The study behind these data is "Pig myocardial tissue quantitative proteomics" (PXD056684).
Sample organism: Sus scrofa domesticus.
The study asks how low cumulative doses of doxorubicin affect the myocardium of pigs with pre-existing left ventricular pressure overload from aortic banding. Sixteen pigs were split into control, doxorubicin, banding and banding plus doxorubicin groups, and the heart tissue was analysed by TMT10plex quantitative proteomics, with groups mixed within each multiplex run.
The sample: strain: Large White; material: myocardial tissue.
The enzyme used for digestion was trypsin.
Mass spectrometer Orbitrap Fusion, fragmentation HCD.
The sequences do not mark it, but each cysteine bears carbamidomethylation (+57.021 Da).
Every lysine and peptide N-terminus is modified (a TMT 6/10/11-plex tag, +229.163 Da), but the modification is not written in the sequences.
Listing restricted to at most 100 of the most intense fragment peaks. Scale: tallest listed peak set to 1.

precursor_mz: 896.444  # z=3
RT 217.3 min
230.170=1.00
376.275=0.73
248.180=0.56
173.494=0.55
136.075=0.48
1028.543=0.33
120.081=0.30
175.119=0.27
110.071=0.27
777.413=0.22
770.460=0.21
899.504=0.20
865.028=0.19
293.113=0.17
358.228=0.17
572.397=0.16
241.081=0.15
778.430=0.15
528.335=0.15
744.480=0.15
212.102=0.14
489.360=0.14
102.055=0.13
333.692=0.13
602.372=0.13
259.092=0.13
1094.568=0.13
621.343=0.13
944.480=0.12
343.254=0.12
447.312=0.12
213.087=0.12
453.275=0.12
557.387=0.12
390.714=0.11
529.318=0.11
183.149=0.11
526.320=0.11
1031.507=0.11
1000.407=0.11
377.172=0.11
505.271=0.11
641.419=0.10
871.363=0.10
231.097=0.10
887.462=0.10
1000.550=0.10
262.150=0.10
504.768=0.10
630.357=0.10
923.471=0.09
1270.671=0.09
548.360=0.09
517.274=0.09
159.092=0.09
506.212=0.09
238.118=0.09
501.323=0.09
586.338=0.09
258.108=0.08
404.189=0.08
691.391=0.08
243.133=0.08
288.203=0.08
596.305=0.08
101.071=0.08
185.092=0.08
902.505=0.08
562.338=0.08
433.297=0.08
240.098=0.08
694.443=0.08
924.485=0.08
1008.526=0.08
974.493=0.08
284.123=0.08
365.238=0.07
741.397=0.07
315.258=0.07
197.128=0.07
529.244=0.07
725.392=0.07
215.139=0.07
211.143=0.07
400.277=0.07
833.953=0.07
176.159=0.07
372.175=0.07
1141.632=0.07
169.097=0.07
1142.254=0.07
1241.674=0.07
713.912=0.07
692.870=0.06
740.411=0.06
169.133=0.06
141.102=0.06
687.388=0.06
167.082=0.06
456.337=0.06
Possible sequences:
1. LGQLEEELEEEQSNAELLNDR [99%]
Bond coverage: 15 of 20; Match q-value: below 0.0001; Measured neutral mass: 2686.310 Da; Order taken from the database: E10-Q12, N14-E16, N19-D20
Ion assignments: 230.170 -> whole tag, 1028.543 -> b7, 175.119 -> y1, 770.460 -> b5, 899.504 -> b6, 528.335 -> b3, 102.055 -> imm E, 944.480 -> y8, 343.254 -> b1, 1031.507 -> y9, 641.419 -> b4, 1000.550 -> a7, 630.357 -> y5, 1270.671 -> b9, 517.274 -> y4, 404.189 -> y3, 101.071 -> imm Q, 741.397 -> y6-H2O, 315.258 -> a1, 400.277 -> b2, 1141.632 -> b8
Likely co-fragmented peptide: DLQTEASLDSVLCYDPVTAK/3 at m/z 895.14, with 376.275 -> y1, 447.312 -> y2, 548.360 -> y3, 586.338 -> b3, 687.388 -> b4, 744.480 -> y5, 887.462 -> b6, 974.493 -> b7